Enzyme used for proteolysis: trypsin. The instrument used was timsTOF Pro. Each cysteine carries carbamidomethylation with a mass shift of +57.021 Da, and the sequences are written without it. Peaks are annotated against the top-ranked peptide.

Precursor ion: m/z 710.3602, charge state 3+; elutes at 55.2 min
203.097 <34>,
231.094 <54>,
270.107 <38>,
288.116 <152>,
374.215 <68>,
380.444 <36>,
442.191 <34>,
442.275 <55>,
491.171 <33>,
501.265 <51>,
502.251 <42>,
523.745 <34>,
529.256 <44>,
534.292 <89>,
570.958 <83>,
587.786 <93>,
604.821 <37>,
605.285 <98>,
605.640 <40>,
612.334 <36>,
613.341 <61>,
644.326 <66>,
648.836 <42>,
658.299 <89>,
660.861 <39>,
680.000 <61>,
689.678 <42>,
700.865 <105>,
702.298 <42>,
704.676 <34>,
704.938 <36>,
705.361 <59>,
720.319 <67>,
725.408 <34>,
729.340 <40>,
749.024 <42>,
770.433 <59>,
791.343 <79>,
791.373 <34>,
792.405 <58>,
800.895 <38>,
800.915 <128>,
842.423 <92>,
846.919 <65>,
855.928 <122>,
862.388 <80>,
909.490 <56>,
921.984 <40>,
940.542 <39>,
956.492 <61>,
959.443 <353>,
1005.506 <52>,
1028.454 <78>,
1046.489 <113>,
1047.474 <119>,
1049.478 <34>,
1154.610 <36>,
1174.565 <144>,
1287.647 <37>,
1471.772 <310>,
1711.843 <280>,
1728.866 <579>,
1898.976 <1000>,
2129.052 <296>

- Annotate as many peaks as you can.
  231.094 (b2), 270.107 (b3-H2O), 288.116 (b3), 501.265 (a5), 523.745 (y10(2+)), 529.256 (b5), 587.786 (y11(2+)), 605.285 (y5), 644.326 (y12(2+)), 658.299 (b6), 660.861 (b13-H2O(2+)), 700.865 (y13(2+)), 702.298 (y6-H2O), 704.676 (precursor-NH3(3+)), 720.319 (y6), 729.340 (b7), 791.343 (y7), 792.405 (y15-NH3(2+)), 800.915 (y15(2+)), 842.423 (b8), 855.928 (y16-H2O(2+)), 862.388 (y8), 959.443 (y9), 1005.506 (y19-H2O(2+)), 1028.454 (y10-H2O), 1046.489 (y10), 1174.565 (y11), 1287.647 (y12), 1471.772 (y14), 1711.843 (y16-NH3), 1728.866 (y16), 1898.976 (y18), 2129.052 (precursor)

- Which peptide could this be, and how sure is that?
  TEGIQEALLKSPAADESVDR
Estimated confidence: 99%

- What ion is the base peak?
  Peak m/z 1898.976 -> y18: the last 18 residues (GIQEALLKSPAADESVDR), charge 1+.

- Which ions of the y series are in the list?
  y5, y6, y7, y8, y9, y10, y11, y12, y13, y14, y15, y16 and y18.

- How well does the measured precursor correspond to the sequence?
  Calculated m/z 710.3622 implies an error of -2.8 ppm.

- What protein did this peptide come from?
  Vitellogenin-like (LOC113039913, A0A6P6J7D4, Carassius auratus), residues 684 to 703; number of other genes with the same peptide: 26.